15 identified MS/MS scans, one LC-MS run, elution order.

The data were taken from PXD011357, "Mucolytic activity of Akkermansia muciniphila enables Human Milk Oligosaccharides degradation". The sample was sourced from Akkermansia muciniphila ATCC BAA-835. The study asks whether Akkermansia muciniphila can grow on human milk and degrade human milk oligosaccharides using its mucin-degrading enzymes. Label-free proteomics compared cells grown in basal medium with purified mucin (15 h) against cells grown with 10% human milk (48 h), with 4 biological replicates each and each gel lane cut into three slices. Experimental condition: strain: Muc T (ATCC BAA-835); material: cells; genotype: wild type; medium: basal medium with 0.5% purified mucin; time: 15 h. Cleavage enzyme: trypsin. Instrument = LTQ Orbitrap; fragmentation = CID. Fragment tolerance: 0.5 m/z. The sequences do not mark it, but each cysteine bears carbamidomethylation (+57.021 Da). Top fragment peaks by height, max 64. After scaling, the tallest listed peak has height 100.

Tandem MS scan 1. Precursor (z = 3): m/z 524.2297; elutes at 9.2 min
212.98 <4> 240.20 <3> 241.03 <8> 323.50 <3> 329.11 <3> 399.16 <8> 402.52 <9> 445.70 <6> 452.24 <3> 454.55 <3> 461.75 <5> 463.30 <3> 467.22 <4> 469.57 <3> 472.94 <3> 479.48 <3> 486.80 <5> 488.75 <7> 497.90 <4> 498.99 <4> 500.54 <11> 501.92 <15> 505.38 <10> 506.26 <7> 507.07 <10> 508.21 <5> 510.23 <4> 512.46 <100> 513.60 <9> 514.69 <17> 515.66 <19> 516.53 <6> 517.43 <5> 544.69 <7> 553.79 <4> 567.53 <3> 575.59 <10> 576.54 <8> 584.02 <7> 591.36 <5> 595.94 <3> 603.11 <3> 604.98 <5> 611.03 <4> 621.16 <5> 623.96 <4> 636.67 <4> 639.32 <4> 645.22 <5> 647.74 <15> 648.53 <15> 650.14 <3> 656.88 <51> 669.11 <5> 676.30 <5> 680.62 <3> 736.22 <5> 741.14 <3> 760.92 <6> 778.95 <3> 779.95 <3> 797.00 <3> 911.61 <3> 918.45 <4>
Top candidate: (+42.01)-SEEQHGSEENGGIR
Certainty: 90%
Mods: acetylation on the N-terminus
Formula: C61H95N21O28
From protein: Pseudouridine synthase (Amuc_0242, B2UMD6)
Residues whose order the peaks leave open: S1-E2, E3-N10, G11-R14
Peak identities: [(402.52, "y4"), (656.88, "y12²⁺")]

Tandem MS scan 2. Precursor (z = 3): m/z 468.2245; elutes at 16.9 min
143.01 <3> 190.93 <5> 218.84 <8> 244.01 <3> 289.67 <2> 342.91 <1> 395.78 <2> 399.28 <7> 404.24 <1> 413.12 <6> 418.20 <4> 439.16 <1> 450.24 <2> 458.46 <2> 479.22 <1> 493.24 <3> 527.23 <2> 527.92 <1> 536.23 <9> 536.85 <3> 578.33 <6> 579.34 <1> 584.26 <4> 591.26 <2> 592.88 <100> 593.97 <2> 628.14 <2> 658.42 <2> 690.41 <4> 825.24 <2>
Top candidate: SMLEHQVCGSVR
Certainty: 90%
Mods: only the fixed ones
Formula: C56H95N19O19S2
From protein: Malonyl CoA-acyl carrier protein transacylase (Amuc_1507, B2UL55)
Residues whose order the peaks leave open: E4-V7, G9-R12
Peak identities: [(190.93, "a2"), (218.84, "b2"), (289.67, "y5²⁺"), (395.78, "y10³⁺"), (413.12, "b7²⁺"), (418.20, "y4"), (493.24, "b8²⁺"), (536.23, "y9²⁺"), (578.33, "y5"), (579.34, "y5+i"), (592.88, "y10²⁺"), (658.42, "y11²⁺")]

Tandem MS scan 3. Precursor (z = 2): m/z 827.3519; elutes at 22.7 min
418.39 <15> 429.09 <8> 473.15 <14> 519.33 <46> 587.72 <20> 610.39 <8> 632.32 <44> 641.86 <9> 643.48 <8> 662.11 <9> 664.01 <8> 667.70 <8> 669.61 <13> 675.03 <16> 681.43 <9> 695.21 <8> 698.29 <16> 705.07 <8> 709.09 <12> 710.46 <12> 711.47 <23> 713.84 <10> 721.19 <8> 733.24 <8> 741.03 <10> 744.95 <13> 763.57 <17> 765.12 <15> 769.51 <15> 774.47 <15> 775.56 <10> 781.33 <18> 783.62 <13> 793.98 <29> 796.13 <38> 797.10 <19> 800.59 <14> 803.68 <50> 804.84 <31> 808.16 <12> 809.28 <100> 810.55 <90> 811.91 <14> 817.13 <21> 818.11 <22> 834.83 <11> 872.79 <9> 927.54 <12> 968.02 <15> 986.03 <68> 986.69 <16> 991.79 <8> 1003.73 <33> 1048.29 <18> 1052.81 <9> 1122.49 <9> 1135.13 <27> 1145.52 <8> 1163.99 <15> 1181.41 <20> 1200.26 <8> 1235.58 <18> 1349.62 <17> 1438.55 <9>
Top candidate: EMDDDSESIITNER
Certainty: 90%
Mods: none
Formula: C64H104N18O31S
From protein: Ferrous iron transport protein B (Amuc_1088, B2UR29)
Residues whose order the peaks leave open: E1-D5, S6-I9, T11-R14
Peak identities: [(473.15, "b4-H2O"), (519.33, "y4"), (632.32, "y5"), (675.03, "b6-H2O"), (818.11, "precursor-H2O²⁺"), (1048.29, "y9")]

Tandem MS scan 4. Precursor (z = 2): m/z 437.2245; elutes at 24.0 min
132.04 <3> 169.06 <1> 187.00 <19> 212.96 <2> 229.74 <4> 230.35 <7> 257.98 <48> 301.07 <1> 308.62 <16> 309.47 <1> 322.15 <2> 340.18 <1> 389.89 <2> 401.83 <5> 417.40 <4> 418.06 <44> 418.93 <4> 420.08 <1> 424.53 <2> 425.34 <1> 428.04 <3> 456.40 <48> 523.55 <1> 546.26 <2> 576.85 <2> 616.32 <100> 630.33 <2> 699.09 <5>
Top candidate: AWCPALR
Certainty: 95%
Mods: only the fixed ones
Formula: C39H60N12O9S
From protein: Sulfatase (Amuc_1074, B2UR15)
Residues whose order the peaks leave open: P4-L6
Peak identities: [(257.98, "b2"), (308.62, "y5²⁺"), (401.83, "y6²⁺"), (418.06, "b3"), (418.93, "b3+i"), (456.40, "y4"), (616.32, "y5"), (699.09, "b6")]

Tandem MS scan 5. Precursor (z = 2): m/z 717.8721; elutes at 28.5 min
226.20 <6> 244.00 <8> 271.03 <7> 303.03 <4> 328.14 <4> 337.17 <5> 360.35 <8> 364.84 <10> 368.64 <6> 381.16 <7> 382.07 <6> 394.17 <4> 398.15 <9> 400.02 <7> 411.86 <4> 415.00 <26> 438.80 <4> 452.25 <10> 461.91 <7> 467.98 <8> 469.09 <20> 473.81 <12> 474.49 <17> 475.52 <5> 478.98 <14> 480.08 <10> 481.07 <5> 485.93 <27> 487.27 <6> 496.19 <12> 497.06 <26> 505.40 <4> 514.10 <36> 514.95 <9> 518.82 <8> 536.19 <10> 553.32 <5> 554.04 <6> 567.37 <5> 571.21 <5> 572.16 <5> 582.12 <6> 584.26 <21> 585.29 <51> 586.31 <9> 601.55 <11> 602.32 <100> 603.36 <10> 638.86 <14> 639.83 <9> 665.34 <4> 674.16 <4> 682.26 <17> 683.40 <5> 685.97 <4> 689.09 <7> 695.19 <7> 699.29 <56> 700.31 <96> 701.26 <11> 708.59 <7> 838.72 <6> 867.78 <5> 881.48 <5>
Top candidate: VCSM(+15.99)LEPLQITK
Certainty: 85%
Alternative assignments: something unlisted, 15%
Mods: oxidation on M4
Formula: C61H107N15O20S2
From protein: Beta-galactosidase (Amuc_1686, B2UM60)
Residues whose order the peaks leave open: V1-L5, L8-K12
Peak identities: [(415.00, "y7²⁺"), (585.29, "y5-NH3"), (586.31, "y5-NH3+i"), (602.32, "y5"), (603.36, "y5+i"), (699.29, "y6")]

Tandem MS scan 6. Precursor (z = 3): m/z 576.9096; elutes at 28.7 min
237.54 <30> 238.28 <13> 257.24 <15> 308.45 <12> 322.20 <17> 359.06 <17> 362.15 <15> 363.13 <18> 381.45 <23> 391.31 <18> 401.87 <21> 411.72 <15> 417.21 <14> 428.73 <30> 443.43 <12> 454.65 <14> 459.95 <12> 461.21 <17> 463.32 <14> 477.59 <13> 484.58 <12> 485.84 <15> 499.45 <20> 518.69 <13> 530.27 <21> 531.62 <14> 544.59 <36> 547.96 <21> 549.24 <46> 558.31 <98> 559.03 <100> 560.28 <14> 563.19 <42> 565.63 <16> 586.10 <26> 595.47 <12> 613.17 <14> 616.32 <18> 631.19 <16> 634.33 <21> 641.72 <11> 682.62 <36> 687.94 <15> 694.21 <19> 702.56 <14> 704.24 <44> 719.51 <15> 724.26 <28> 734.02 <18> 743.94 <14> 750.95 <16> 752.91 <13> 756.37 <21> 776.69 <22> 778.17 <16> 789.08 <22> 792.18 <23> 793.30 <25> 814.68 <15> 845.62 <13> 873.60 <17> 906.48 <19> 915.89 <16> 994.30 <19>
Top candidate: HSDGAYLECQDMFR
Certainty: 85%
Alternative assignments: something unlisted, 15%
Mods: only the fixed ones
Formula: C72H105N21O25S2
From protein: beta-galactosidase (Amuc_0824, B2UQC2)
Residues whose order the peaks leave open: H1-S2, D3-M12, F13-R14
Peak identities: [(322.20, "y2"), (631.19, "b6 or y9²⁺"), (704.24, "b12²⁺"), (752.91, "y12²⁺")]

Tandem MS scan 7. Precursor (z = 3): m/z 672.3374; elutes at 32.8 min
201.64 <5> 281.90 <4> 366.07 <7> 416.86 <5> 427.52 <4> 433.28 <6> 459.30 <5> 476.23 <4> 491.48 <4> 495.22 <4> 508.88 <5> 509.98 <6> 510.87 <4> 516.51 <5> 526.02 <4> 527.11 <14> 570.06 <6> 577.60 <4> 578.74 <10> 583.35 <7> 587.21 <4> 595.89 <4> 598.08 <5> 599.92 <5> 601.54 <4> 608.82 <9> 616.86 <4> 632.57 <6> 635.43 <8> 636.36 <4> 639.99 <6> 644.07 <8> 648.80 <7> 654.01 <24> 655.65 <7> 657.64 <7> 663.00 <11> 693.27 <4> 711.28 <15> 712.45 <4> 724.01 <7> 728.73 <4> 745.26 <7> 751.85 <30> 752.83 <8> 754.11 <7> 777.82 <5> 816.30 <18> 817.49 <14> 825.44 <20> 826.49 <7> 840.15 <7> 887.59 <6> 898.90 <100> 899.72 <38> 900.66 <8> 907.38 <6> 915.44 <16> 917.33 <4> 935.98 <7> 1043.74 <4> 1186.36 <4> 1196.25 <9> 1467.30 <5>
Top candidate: AM(+15.99)FFGLGSDGTVGANKDAIK
Certainty: 90%
Mods: oxidation on M2
Formula: C88H139N23O29S
From protein: Pyruvate flavodoxin/ferredoxin oxidoreductase domain protein (Amuc_0799, B2UQ98)
Residues whose order the peaks leave open: A1-M2, L6-G10, G13-K20
Peak identities: [(366.07, "b3"), (495.22, "b4-H2O"), (508.88, "y10²⁺"), (570.06, "b5"), (751.85, "y16²⁺"), (816.30, "y8"), (825.44, "y17²⁺"), (898.90, "y18²⁺"), (915.44, "y9")]

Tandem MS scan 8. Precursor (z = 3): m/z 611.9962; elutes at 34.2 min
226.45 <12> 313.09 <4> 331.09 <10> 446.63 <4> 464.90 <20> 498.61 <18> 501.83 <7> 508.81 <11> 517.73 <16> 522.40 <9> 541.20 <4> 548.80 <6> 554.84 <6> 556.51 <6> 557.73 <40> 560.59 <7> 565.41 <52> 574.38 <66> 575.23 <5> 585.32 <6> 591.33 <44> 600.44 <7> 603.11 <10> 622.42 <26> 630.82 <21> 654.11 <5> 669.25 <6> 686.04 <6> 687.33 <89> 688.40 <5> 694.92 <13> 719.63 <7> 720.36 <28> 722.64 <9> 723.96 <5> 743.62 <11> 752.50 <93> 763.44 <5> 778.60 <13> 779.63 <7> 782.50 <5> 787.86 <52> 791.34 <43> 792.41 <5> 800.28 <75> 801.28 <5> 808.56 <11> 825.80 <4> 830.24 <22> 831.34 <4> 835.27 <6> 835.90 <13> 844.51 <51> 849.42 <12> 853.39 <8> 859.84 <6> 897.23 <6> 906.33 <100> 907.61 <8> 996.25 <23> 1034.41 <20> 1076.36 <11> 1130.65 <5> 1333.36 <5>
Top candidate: VGRYDEADKLLQDAIK
Certainty: 99%
Mods: none
Formula: C80H132N22O27
From protein: Type II and III secretion system protein (Amuc_1098, B2UR39)
Residues whose order the peaks leave open: V1-D5
Peak identities: [(331.09, "y3"), (464.90, "y8²⁺"), (508.81, "b9-H2O²⁺"), (517.73, "b9²⁺"), (522.40, "y9²⁺"), (548.80, "y10-H2O²⁺"), (557.73, "y10²⁺"), (565.41, "b10-H2O²⁺"), (574.38, "y5 or b10²⁺"), (591.33, "b5"), (630.82, "b11²⁺"), (687.33, "y6"), (688.40, "y6+i"), (694.92, "b12²⁺"), (720.36, "b6"), (743.62, "b13-H2O²⁺"), (752.50, "b13²⁺"), (782.50, "y7-H2O"), (787.86, "b14²⁺"), (791.34, "b7"), (792.41, "b7+i"), (800.28, "y7"), (801.28, "y7+i"), (835.90, "b15-NH3²⁺ or b15-H2O²⁺"), (844.51, "b15²⁺"), (906.33, "b8"), (1034.41, "b9")]

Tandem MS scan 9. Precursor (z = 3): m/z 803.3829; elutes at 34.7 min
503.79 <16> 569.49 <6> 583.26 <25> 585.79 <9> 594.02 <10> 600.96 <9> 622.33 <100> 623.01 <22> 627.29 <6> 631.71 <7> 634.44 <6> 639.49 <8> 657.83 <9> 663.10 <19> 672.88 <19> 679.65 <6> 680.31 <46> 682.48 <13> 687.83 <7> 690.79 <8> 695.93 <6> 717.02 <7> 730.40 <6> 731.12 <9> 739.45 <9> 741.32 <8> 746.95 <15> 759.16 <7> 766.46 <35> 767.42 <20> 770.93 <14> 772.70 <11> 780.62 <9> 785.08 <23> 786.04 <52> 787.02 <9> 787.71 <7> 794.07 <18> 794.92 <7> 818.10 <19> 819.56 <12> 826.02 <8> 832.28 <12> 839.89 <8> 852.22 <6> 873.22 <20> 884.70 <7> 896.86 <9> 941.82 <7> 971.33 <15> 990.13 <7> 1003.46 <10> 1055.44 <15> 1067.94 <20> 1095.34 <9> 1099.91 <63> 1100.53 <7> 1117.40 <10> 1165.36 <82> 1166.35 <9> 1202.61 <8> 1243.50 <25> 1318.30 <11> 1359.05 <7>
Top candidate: DYDRIPYNGAPGQEMLQDAVR
Certainty: 90%
Mods: none
Formula: C103H158N30O35S
From protein: Coagulation factor 5/8 type domain protein (Amuc_0803, B2UQA1)
Residues whose order the peaks leave open: D1-I5, P6-G9, G12-E14, M15-A19
Peak identities: [(583.26, "b10²⁺"), (622.33, "y11²⁺"), (631.71, "b11²⁺"), (657.83, "y12²⁺"), (663.10, "b5"), (832.28, "y7"), (873.22, "y16²⁺"), (1067.94, "b19²⁺"), (1117.40, "b20²⁺"), (1165.36, "b10"), (1166.35, "b10+i"), (1243.50, "y11")]

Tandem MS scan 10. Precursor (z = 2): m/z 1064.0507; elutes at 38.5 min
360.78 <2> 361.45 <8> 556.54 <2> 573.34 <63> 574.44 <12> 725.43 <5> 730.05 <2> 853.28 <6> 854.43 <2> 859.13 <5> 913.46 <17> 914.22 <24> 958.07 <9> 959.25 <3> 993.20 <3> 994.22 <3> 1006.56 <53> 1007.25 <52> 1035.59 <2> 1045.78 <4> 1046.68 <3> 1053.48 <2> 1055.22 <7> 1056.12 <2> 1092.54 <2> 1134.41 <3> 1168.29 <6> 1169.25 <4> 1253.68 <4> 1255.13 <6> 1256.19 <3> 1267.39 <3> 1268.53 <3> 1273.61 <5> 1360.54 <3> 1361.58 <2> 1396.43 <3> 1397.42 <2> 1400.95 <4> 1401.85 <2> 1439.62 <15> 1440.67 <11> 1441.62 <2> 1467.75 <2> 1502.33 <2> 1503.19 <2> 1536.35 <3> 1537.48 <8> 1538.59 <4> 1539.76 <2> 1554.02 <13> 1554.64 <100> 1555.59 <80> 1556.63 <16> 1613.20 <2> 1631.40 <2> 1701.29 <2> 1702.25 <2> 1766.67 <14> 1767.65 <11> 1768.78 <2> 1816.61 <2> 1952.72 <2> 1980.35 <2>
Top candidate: DGELPVRPEVFLSDPDSVR
Certainty: 90%
Mods: none
Formula: C93H147N25O32
From protein: DNA-directed RNA polymerase subunit beta (rpoB, B2UQY2)
Residues whose order the peaks leave open: G2-E3, L4-R7, P8-E9, F11-S13, P15-D16, S17-V18
Peak identities: [(573.34, "y5"), (574.44, "y5+i"), (913.46, "y16²⁺"), (993.20, "b9"), (1006.56, "y18²⁺"), (1092.54, "b10"), (1134.41, "y10"), (1360.54, "y12"), (1361.58, "y12+i"), (1439.62, "b13"), (1440.67, "b13+i"), (1537.48, "b14-NH3"), (1538.59, "b14-NH3+i"), (1554.64, "b14"), (1555.59, "b14+i"), (1766.67, "b16"), (1767.65, "b16+i"), (1952.72, "b18")]

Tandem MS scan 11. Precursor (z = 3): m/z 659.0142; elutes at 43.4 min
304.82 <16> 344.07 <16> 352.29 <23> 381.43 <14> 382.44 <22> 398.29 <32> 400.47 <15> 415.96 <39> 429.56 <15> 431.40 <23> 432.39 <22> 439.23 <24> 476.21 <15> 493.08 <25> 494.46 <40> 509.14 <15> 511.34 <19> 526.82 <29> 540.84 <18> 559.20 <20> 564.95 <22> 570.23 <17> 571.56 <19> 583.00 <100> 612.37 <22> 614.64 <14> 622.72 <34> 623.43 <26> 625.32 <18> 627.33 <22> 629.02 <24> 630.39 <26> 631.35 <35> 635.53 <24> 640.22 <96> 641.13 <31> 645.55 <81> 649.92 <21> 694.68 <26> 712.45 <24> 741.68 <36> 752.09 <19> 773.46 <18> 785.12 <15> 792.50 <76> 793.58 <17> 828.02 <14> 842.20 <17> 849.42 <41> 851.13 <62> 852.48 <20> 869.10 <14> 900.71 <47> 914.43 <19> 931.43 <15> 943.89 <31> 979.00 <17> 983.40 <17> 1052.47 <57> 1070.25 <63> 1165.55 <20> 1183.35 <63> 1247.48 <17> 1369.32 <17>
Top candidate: GAVGTQLDQLSLFGQDAVR
Certainty: 90%
Mods: none
Formula: C85H139N25O29
From protein: Adenylosuccinate lyase (Amuc_1941, B2UNN8)
Residues whose order the peaks leave open: G1-L7, D8-L10, Q15-A17
Peak identities: [(526.82, "b11-H2O²⁺"), (570.23, "y5-H2O"), (627.33, "b7"), (645.55, "y6"), (694.68, "b14²⁺"), (792.50, "y7"), (793.58, "y7+i"), (851.13, "b17²⁺"), (900.71, "b18²⁺"), (983.40, "b10"), (1070.25, "b11"), (1165.55, "b12-H2O"), (1183.35, "b12")]

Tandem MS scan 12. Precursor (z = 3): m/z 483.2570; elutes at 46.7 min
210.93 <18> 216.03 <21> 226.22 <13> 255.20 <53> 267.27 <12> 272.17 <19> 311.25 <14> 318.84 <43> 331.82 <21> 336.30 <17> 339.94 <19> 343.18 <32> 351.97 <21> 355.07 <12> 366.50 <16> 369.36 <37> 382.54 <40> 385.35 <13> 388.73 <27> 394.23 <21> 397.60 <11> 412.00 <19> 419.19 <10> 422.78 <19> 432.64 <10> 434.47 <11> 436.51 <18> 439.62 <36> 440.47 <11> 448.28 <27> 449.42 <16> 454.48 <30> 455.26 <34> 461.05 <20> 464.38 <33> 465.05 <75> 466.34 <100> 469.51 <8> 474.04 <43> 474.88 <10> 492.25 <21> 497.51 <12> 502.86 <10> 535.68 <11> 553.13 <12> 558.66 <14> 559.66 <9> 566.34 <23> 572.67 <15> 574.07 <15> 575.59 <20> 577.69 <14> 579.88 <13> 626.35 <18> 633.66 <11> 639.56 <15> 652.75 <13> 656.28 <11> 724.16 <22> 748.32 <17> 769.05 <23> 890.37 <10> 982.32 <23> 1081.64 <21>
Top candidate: DALQDLLVNYAGR
Certainty: 85%
Alternative assignments: something unlisted, 15%
Mods: none
Formula: C63H102N18O21
Residues whose order the peaks leave open: D1-L6, V8-N9, Y10-R13
Peak identities: [(339.94, "y6²⁺"), (385.35, "b7²⁺"), (466.34, "y4"), (656.28, "b6"), (982.32, "b9")]

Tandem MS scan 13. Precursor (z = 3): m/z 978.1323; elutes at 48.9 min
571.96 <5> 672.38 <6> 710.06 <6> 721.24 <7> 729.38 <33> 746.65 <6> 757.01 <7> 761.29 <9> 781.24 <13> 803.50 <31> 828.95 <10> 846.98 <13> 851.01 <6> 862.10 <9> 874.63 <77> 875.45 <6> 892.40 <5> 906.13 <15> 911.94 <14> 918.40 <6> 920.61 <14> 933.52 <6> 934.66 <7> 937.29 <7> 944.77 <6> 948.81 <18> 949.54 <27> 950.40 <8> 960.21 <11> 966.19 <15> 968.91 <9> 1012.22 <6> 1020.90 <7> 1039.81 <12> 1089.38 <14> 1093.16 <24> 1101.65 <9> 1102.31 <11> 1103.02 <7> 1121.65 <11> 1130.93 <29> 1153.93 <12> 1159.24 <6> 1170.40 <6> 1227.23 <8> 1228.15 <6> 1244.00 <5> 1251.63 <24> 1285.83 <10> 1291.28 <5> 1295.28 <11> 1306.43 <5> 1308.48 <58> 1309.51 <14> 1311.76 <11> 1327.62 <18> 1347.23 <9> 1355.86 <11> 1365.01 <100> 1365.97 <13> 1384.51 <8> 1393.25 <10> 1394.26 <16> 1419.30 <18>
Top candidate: YICHFPETEEIWSFGSGYGGNALLGK
Certainty: 99%
Mods: only the fixed ones
Formula: C135H190N32O40S
From protein: Phosphoenolpyruvate carboxykinase [GTP] (pckG, B2URF0)
Residues whose order the peaks leave open: Y1-F5, P6-E10, I11-W12, G20-L23, G25-K26
Peak identities: [(672.38, "y7"), (721.24, "b5"), (729.38, "y8"), (803.50, "b12²⁺"), (846.98, "b13²⁺"), (874.63, "y9-H2O"), (892.40, "y9"), (920.61, "b14²⁺"), (948.81, "b15²⁺"), (949.54, "y10"), (950.40, "y10+i"), (1020.90, "b17²⁺"), (1102.31, "b18²⁺"), (1130.93, "b19²⁺"), (1306.43, "b10"), (1308.48, "b23²⁺"), (1327.62, "y14"), (1365.01, "b24²⁺")]

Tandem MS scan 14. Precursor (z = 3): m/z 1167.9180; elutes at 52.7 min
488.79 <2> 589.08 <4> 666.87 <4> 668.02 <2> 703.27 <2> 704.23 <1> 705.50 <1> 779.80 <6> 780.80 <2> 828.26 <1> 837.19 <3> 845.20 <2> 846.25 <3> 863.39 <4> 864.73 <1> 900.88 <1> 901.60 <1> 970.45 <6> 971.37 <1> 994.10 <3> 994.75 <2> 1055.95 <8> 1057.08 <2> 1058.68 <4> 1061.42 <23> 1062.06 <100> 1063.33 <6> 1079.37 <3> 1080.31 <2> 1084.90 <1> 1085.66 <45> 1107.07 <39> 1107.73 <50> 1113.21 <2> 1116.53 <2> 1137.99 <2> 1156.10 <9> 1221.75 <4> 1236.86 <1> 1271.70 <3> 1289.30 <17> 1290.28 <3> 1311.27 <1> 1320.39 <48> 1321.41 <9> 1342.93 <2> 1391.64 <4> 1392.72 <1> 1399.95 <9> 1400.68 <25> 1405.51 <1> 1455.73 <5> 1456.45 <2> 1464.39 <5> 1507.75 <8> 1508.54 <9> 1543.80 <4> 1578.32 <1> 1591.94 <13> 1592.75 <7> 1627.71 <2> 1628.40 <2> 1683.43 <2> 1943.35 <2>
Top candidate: FTAPASQCPTIDPEWQNPEGVSLSAILFGGRR
Certainty: 99%
Mods: only the fixed ones
Formula: C155H237N43O48S
From protein: Phosphoenolpyruvate carboxykinase [GTP] (pckG, B2URF0)
Residues whose order the peaks leave open: F1-A3, P4-A5, P9-T10, I11-D12, W15-Q16, P18-E19, G20-V21, S22-R32
Peak identities: [(589.08, "y11²⁺"), (666.87, "y13²⁺"), (703.27, "b7"), (704.23, "b7+i"), (779.80, "y15²⁺"), (837.19, "y16²⁺"), (846.25, "b8-NH3"), (863.39, "b8"), (994.10, "y18²⁺"), (1058.68, "y19²⁺"), (1061.42, "b10"), (1085.66, "b19²⁺"), (1107.07, "y20²⁺"), (1289.30, "b12"), (1290.28, "b12+i"), (1320.39, "y24²⁺"), (1400.68, "y25²⁺"), (1464.39, "y26²⁺"), (1507.75, "y27²⁺"), (1591.94, "y29²⁺")]

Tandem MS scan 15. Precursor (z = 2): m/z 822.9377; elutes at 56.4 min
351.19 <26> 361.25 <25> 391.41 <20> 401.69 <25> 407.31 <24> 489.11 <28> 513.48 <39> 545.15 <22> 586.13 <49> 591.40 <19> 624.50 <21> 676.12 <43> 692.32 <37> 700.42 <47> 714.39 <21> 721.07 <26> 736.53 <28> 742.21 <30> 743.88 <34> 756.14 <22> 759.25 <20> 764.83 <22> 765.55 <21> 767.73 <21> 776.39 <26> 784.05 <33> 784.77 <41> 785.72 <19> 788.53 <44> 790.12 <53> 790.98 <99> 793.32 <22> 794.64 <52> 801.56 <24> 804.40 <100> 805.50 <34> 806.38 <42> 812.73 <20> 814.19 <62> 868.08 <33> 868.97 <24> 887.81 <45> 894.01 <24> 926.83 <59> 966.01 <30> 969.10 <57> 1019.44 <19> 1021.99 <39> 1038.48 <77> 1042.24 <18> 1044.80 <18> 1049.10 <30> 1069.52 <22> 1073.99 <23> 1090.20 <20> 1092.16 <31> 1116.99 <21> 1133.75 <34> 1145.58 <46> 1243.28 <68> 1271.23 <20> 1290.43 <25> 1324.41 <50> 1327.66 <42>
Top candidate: M(+15.99)GIGIDDILEAVVQR
Certainty: 90%
Mods: oxidation on M1
Formula: C70H121N19O24S
From protein: Elongation factor 4 (lepA, B2UQX7)
Residues whose order the peaks leave open: M1-I3, G4-D6, D7-V12, V13-R15
Peak identities: [(1042.24, "y9"), (1243.28, "b12"), (1327.66, "y12")]